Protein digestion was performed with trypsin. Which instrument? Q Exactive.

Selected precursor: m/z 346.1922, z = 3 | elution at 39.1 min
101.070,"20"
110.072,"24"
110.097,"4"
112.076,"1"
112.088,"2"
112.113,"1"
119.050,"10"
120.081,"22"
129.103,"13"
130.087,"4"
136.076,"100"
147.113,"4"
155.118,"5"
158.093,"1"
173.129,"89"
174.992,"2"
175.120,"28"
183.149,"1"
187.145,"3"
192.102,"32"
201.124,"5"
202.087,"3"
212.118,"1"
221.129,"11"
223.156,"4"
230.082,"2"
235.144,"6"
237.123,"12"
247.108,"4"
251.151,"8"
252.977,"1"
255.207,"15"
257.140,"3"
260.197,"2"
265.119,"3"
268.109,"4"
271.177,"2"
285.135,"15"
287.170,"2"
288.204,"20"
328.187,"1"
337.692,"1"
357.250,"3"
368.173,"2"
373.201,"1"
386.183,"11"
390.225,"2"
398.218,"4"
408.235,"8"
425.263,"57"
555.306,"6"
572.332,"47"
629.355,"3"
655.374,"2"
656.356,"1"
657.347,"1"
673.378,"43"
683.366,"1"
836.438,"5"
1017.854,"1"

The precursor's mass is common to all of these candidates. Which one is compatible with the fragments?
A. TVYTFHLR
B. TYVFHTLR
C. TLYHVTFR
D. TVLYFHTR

Candidate A.

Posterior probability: 0.99
Fragment assignments:
175.12 y1
288.20 y2
425.26 y3
572.33 y4
673.38 y5
836.44 y6
201.12 b2
158.09 y1-NH3
271.18 y2-NH3
408.24 y3-NH3
555.31 y4-NH3
655.37 y5-H2O
656.36 y5-NH3
328.19 y5-H2O 2+
173.13 a2
223.16 internal HL-CO
237.12 internal YT-CO
247.11 internal YT-H2O
251.15 internal HL
257.14 internal FH-CO
265.12 internal YT
285.14 internal FH
368.17 internal TFH-H2O
386.18 internal TFH
398.22 internal FHL
110.07 Imm-H
112.09 Imm-R-NH3
120.08 Imm-F
136.08 Imm-Y